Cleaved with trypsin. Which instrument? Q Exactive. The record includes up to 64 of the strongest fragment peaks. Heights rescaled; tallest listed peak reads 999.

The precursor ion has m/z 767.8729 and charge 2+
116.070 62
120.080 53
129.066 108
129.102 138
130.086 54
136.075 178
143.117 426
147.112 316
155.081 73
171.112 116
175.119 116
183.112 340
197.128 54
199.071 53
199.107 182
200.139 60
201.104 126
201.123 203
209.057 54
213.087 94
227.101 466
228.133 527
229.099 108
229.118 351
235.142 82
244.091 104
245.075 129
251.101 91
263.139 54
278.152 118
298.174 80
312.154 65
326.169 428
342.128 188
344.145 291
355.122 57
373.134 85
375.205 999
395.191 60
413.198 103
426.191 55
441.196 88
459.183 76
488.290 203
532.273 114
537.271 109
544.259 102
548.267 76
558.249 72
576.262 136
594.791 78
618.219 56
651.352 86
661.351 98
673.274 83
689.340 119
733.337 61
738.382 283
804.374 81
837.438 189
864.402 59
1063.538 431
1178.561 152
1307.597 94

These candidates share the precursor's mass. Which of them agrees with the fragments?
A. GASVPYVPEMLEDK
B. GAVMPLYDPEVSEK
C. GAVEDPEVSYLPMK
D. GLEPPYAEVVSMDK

Select C (GAVEDPEVSYLPMK). Match counts for b and y ions: 2 for A, 4 for B, 13 for C and 2 for D.

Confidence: 0.99
Marked peaks: 129.066 b2, 129.102 y1-H2O, 130.086 y1-NH3, 136.075 imm. Y, 147.112 y1, 200.139 a3, 228.133 b3, 278.152 y2, 326.169 PEV internal, 342.128 EDP internal, 344.145 VED internal, 375.205 y3, 413.198 PEVS internal, 441.196 VEDP internal, 488.290 y4, 532.273 y9^2+, 576.262 PEVSY internal, 651.352 y5, 738.382 y6, 837.438 y7, 1063.538 y9, 1178.561 y10, 1307.597 y11